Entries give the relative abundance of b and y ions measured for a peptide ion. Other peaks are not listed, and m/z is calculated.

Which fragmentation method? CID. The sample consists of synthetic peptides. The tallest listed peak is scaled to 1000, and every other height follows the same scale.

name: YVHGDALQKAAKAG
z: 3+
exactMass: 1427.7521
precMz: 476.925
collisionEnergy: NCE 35
data:
- mz: 138.09
  intensity: 1
  label: "y(3)²⁺"
- mz: 147.08
  intensity: 17
  label: "y(2)"
- mz: 209.13
  intensity: 5
  label: "y(5)²⁺"
- mz: 229.11
  intensity: 3
  label: "b(4)²⁺"
- mz: 263.14
  intensity: 87
  label: "b(2)"
- mz: 273.17
  intensity: 37
  label: "y(6)²⁺"
- mz: 275.17
  intensity: 28
  label: "y(3)"
- mz: 322.15
  intensity: 5
  label: "b(6)²⁺"
- mz: 337.20
  intensity: 17
  label: "y(7)²⁺"
- mz: 346.21
  intensity: 47
  label: "y(4)"
- mz: 378.69
  intensity: 15
  label: "b(7)²⁺"
- mz: 393.75
  intensity: 16
  label: "y(8)²⁺"
- mz: 400.20
  intensity: 182
  label: "b(3)"
- mz: 417.25
  intensity: 168
  label: "y(5)"
- mz: 429.26
  intensity: 379
  label: "y(9)²⁺"
- mz: 442.72
  intensity: 45
  label: "b(8)²⁺"
- mz: 457.22
  intensity: 17
  label: "b(4)"
- mz: 486.78
  intensity: 15
  label: "y(10)²⁺"
- mz: 506.76
  intensity: 35
  label: "b(9)²⁺"
- mz: 515.29
  intensity: 417
  label: "y(11)²⁺"
- mz: 542.28
  intensity: 38
  label: "b(10)²⁺"
- mz: 545.34
  intensity: 146
  label: "y(6)"
- mz: 572.25
  intensity: 113
  label: "b(5)"
- mz: 577.80
  intensity: 58
  label: "b(11)²⁺"
- mz: 583.82
  intensity: 1000
  label: "y(12)²⁺"
- mz: 633.35
  intensity: 66
  label: "y(13)²⁺"
- mz: 641.85
  intensity: 109
  label: "b(12)²⁺"
- mz: 643.28
  intensity: 58
  label: "b(6)"
- mz: 673.40
  intensity: 30
  label: "y(7)"
- mz: 677.37
  intensity: 7
  label: "b(13)²⁺"
- mz: 756.37
  intensity: 81
  label: "b(7)"
- mz: 786.48
  intensity: 7
  label: "y(8)"
- mz: 857.52
  intensity: 13
  label: "y(9)"
- mz: 884.43
  intensity: 65
  label: "b(8)"
- mz: 972.55
  intensity: 8
  label: "y(10)"
- mz: 1012.52
  intensity: 2
  label: "b(9)"
- mz: 1029.57
  intensity: 8
  label: "y(11)"
- mz: 1083.56
  intensity: 3
  label: "b(10)"
- mz: 1154.60
  intensity: 14
  label: "b(11)"

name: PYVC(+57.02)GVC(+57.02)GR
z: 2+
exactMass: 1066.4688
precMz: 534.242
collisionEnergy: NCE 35
data:
- mz: 175.12
  intensity: 11
  label: "y(1)"
- mz: 232.14
  intensity: 18
  label: "y(2)"
- mz: 246.12
  intensity: 14
  label: "y(4)²⁺"
- mz: 261.12
  intensity: 235
  label: "b(2)"
- mz: 274.63
  intensity: 13
  label: "y(5)²⁺"
- mz: 354.65
  intensity: 17
  label: "y(6)²⁺"
- mz: 392.17
  intensity: 7
  label: "y(3)"
- mz: 404.18
  intensity: 131
  label: "y(7)²⁺"
- mz: 485.72
  intensity: 43
  label: "y(8)²⁺"
- mz: 520.22
  intensity: 238
  label: "b(4)"
- mz: 807.36
  intensity: 1000
  label: "y(7)"
- mz: 836.34
  intensity: 19
  label: "b(7)"
- mz: 893.36
  intensity: 58
  label: "b(8)"
- mz: 970.42
  intensity: 27
  label: "y(8)"

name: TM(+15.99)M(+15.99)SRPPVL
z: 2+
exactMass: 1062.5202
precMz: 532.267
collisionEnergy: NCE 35
data:
- mz: 231.17
  intensity: 14
  label: "y(2)"
- mz: 249.09
  intensity: 153
  label: "b(2)"
- mz: 320.13
  intensity: 5
  label: "b(5)²⁺"
- mz: 328.22
  intensity: 18
  label: "y(3)"
- mz: 368.66
  intensity: 38
  label: "b(6)²⁺"
- mz: 396.13
  intensity: 37
  label: "b(3)"
- mz: 408.23
  intensity: 49
  label: "y(7)²⁺"
- mz: 417.19
  intensity: 71
  label: "b(7)²⁺"
- mz: 425.28
  intensity: 589
  label: "y(4)"
- mz: 466.72
  intensity: 1000
  label: "b(8)²⁺"
- mz: 481.74
  intensity: 127
  label: "y(8)²⁺"
- mz: 483.16
  intensity: 35
  label: "b(4)"
- mz: 581.38
  intensity: 64
  label: "y(5)"
- mz: 639.26
  intensity: 491
  label: "b(5)"
- mz: 668.41
  intensity: 150
  label: "y(6)"
- mz: 736.31
  intensity: 17
  label: "b(6)"
- mz: 815.44
  intensity: 434
  label: "y(7)"
- mz: 833.36
  intensity: 1
  label: "b(7)"
- mz: 932.43
  intensity: 27
  label: "b(8)"
- mz: 962.48
  intensity: 8
  label: "y(8)"

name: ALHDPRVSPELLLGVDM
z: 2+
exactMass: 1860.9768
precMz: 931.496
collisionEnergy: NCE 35
data:
- mz: 265.09
  intensity: 5
  label: "y(2)"
- mz: 322.19
  intensity: 20
  label: "b(3)"
- mz: 364.15
  intensity: 2
  label: "y(3)"
- mz: 421.18
  intensity: 13
  label: "y(4)"
- mz: 437.21
  intensity: 274
  label: "b(4)"
- mz: 487.26
  intensity: 5
  label: "b(9)²⁺"
- mz: 534.26
  intensity: 61
  label: "y(5)"
- mz: 534.27
  intensity: 61
  label: "b(5)"
- mz: 551.79
  intensity: 20
  label: "b(10)²⁺"
- mz: 608.33
  intensity: 276
  label: "b(11)²⁺"
- mz: 647.34
  intensity: 46
  label: "y(6)"
- mz: 664.87
  intensity: 458
  label: "y(12)²⁺"
- mz: 664.87
  intensity: 458
  label: "b(12)²⁺"
- mz: 690.37
  intensity: 19
  label: "b(6)"
- mz: 713.39
  intensity: 20
  label: "y(13)²⁺"
- mz: 721.41
  intensity: 433
  label: "b(13)²⁺"
- mz: 749.92
  intensity: 1000
  label: "b(14)²⁺"
- mz: 760.43
  intensity: 30
  label: "y(7)"
- mz: 789.44
  intensity: 54
  label: "b(7)"
- mz: 799.46
  intensity: 721
  label: "b(15)²⁺"
- mz: 839.44
  intensity: 208
  label: "y(15)²⁺"
- mz: 856.97
  intensity: 627
  label: "b(16)²⁺"
- mz: 876.47
  intensity: 84
  label: "b(8)"
- mz: 889.47
  intensity: 20
  label: "y(8)"
- mz: 973.52
  intensity: 7
  label: "b(9)"
- mz: 986.52
  intensity: 51
  label: "y(9)"
- mz: 1073.55
  intensity: 15
  label: "y(10)"
- mz: 1102.56
  intensity: 60
  label: "b(10)"
- mz: 1172.62
  intensity: 14
  label: "y(11)"
- mz: 1215.65
  intensity: 104
  label: "b(11)"
- mz: 1328.72
  intensity: 177
  label: "y(12)"
- mz: 1328.73
  intensity: 177
  label: "b(12)"
- mz: 1425.78
  intensity: 493
  label: "y(13)"
- mz: 1441.82
  intensity: 58
  label: "b(13)"
- mz: 1498.84
  intensity: 12
  label: "b(14)"
- mz: 1540.80
  intensity: 52
  label: "y(14)"
- mz: 1597.91
  intensity: 4
  label: "b(15)"
- mz: 1677.86
  intensity: 2
  label: "y(15)"
- mz: 1712.93
  intensity: 1
  label: "b(16)"